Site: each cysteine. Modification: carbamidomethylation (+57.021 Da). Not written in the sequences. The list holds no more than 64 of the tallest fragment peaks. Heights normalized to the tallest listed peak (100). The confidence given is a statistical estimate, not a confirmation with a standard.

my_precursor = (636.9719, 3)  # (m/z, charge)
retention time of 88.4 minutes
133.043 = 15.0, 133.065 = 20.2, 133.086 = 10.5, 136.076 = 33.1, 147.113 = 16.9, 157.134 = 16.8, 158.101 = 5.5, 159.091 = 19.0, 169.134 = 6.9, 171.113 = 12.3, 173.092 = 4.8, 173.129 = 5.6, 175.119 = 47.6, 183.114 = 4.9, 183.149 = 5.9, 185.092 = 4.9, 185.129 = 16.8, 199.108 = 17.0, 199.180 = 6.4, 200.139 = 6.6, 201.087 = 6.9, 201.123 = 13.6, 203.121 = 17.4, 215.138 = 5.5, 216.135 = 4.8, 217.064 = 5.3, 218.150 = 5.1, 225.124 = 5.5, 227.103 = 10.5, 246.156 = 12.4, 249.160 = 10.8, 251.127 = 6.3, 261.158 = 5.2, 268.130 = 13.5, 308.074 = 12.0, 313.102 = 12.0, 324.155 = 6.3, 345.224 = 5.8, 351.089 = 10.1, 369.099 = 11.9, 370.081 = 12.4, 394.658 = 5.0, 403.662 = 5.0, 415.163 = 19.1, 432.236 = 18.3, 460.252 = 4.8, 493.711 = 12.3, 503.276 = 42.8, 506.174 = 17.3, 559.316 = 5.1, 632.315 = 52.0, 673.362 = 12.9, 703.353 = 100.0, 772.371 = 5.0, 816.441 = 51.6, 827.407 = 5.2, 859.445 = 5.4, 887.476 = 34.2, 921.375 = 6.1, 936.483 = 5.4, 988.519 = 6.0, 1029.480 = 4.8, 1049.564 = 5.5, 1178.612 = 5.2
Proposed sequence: (fo)-AVCM(ox)LSNTTAIAEAWAR - 85% / something unlisted - 15%
Chemical formula: C80H129N23O27S2
Theoretical neutral mass: 1907.8870 Da
Bonds covered: 11 of 16
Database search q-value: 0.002
Order taken from the database: A1-V2, C3-M4, L5-T8
Peaks accounted for:
133.043 = 15.0 imm. C(cam), 133.065 = 20.2 none, 133.086 = 10.5 none, 136.076 = 33.1 none, 147.113 = 16.9 none, 157.134 = 16.8 internal AI-CO, 158.101 = 5.5 none, 159.091 = 19.0 imm. W, 169.134 = 6.9 none, 171.113 = 12.3 a2, 173.092 = 4.8 internal TA, 173.129 = 5.6 internal LS-CO, 175.119 = 47.6 y1, 183.114 = 4.9 internal LS-H2O, 183.149 = 5.9 none, 185.092 = 4.9 none, 185.129 = 16.8 internal AI, 199.108 = 17.0 b2, 199.180 = 6.4 none, 200.139 = 6.6 none, 201.087 = 6.9 internal AE, 201.123 = 13.6 internal LS, 203.121 = 17.4 none, 215.138 = 5.5 none, 216.135 = 4.8 none, 217.064 = 5.3 none, 218.150 = 5.1 none, 225.124 = 5.5 none, 227.103 = 10.5 none, 246.156 = 12.4 y2, 249.160 = 10.8 none, 251.127 = 6.3 none, 261.158 = 5.2 none, 268.130 = 13.5 none, 308.074 = 12.0 internal CM(ox), 313.102 = 12.0 none, 324.155 = 6.3 none, 345.224 = 5.8 none, 351.089 = 10.1 none, 369.099 = 11.9 none, 370.081 = 12.4 none, 394.658 = 5.0 none, 403.662 = 5.0 none, 415.163 = 19.1 none, 432.236 = 18.3 y3, 460.252 = 4.8 none, 493.711 = 12.3 none, 503.276 = 42.8 y4, 506.174 = 17.3 b4, 559.316 = 5.1 none, 632.315 = 52.0 y5, 673.362 = 12.9 none, 703.353 = 100.0 y6, 772.371 = 5.0 none, 816.441 = 51.6 y7, 827.407 = 5.2 none, 859.445 = 5.4 none, 887.476 = 34.2 y8, 921.375 = 6.1 b8, 936.483 = 5.4 none, 988.519 = 6.0 y9, 1029.480 = 4.8 none, 1049.564 = 5.5 none, 1178.612 = 5.2 none

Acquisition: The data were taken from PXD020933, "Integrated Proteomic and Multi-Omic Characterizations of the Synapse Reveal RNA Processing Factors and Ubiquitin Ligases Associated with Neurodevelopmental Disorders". Species listed for the study: Homo sapiens and Mus musculus. Conditions of this sample: strain: hiPSC-derived induced neurons; material: induced neurons; time: 3 weeks; extract: postsynaptic density fraction. Enzyme used for proteolysis: trypsin. Measured on Q Exactive (HCD).